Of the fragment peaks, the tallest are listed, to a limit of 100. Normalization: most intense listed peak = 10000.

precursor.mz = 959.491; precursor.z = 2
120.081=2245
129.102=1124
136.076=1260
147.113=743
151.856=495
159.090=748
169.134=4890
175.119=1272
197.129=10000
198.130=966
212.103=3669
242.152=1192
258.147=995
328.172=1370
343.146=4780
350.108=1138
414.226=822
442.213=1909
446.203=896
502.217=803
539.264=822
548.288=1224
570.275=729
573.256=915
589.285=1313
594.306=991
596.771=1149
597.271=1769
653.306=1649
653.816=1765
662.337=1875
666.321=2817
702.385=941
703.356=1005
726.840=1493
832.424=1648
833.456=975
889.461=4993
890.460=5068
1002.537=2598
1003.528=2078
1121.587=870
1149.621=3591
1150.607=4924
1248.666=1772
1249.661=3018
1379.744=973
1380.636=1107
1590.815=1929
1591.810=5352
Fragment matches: 147.113 (y(1)+ +K); 548.288 (y(4)+ +C[+57.0215]LQ); 662.337 (y(5)+ +N); 832.424 (y(7)+ +GI); 889.461 (y(8)+ +G); 1002.537 (y(9)+ +I); 1149.621 (y(10)+ +F); 1248.666 (y(11)+ +V); 1379.744 (y(12)+ +M); 1590.815 (y(14)+ +PN); 197.129 (b(2)+ +PV); 328.172 (b(3)+ +M); 539.264 (b(5)+ +PN); 129.102 (y(1)-H2O+); 258.147 (y(2)-NH3+); 169.134 (a(2)+); 212.103 (internal PN); 242.152 (internal LQ); 343.146 (internal MPN); 442.213 (internal VMPN); 589.285 (internal PNMVF); 120.081 (immonium F); 198.130 (b(2)+ 13C); 890.460 (y(8)+ 13C)
Candidate peptides:
1. PVMPNMVFIGGINC[+57.0215]LQK (0.99)
Modifications: carbamidomethylation on C14
Molecular formula: C85H140N22O22S3
Calculated monoisotopic mass: 1916.9675 Da
Intensity explained: 60%
Cleavages seen: 11 of 16
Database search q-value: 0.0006
Protein: UDP-glucuronosyltransferase 1A9 (Ugt1a9, Q62452)
Location: 262-278
Observed mass: 1916.967 Da

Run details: The analysed material came from Mus musculus. Experimental condition: material: liver; extract: carbamyl-lysine peptide immunoenrichment. The sample was digested using trypsin. The measurements used Orbitrap Fusion Lumos as the mass spectrometer and HCD for fragmentation.